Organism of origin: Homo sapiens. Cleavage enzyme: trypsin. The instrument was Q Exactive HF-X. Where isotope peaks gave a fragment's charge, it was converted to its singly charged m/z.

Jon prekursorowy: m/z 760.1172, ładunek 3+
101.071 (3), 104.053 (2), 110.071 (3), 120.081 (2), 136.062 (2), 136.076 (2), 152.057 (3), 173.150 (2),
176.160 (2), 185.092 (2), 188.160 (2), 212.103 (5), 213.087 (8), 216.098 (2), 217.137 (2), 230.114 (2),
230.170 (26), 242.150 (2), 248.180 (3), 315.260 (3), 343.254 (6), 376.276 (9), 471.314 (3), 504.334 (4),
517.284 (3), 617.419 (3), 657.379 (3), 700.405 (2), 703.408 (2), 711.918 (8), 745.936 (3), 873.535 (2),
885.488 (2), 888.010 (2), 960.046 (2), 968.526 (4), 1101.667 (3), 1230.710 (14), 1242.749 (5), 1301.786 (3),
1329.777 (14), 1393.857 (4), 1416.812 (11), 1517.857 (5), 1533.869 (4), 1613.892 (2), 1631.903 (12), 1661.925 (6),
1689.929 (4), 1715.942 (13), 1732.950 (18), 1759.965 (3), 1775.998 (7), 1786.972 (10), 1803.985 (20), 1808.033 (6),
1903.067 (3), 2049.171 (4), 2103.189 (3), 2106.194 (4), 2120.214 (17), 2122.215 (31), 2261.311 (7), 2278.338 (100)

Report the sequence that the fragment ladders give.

Taking the precursor at m/z 760.1172 with its charge of 3+, we get a neutral mass of 2277.330 Da.

y fragments, read from the C-terminus, starting with one water and one proton (19.018):
y1 376.276: +357.258 = K(+229.16)
y2 504.334: +128.058 = Q
y3 617.419: +113.085 = L/I
y5 873.535: +256.116 = possibly Q + Q
y7 1393.857: +520.322 = tentatively K(+229.16) + Y, order unknown
y ion 1808.033: +414.176 = a gap that this step does not resolve
Subtracting the last y ion from MH+: 470.30 = tentatively L/I + Q, after taking off the terminal +229.16, order unknown

b fragments, read from the N-terminus, starting with one proton (1.007):
b1 343.254: +342.247 = L/I with the terminal +229.16
b2 471.314: +128.060 = Q
b ion 657.379: +186.065 = tentatively W, or A + D, or E + G, order unknown
b ion 885.488: +228.109 = tentatively D + L/I, or E + V, or M + P, order unknown
b ion 1242.749: +357.261 = K(+229.16)
b ion 1533.869: +291.120 = tentatively Q + Y, order unknown
b ion 1661.925: +128.056 = Q
b ion 1903.067: +241.142 = tentatively L/I + Q, order unknown
Remaining mass between the last b ion and MH+ - H2O: 357.26 = K(+229.16)

b 1242.749 plus y 873.535 differs from the neutral mass plus two protons by 163.06 = Y
b 1533.869 plus y 873.535 differs from the neutral mass plus two protons by 128.06 = Q

That gives [+229.1629]-LQ[186.065 Da][228.109 Da]K[+229.1629]YQQLQK[+229.1629]; these steps do not settle the rest. I and L are not distinguished.

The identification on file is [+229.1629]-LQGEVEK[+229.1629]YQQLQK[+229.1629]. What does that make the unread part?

Gap 186.065 -> GE (186.064)
Gap 228.109 -> VE (228.111)
Total: 2277.330 Da calculated, 2277.330 Da from the precursor.

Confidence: 99%
Marked peaks: imm. Q 101.071 | imm. Y 136.076 | tag ion 230.170 | a1+ 315.260 | b1+ 343.254 | y1+ 376.276 | b2+ 471.314 | y2+ 504.334 | y3+ 617.419 | b4+ 657.379 | b8++ 703.408 | y5+ 873.535 | b6+ 885.488 | b11++ 888.010 | b7+ 1242.749 | y7+ 1393.857 | b9+ 1533.869 | b10+ 1661.925 | y11+ 1808.033 | b12+ 1903.067 | parent+ 2278.338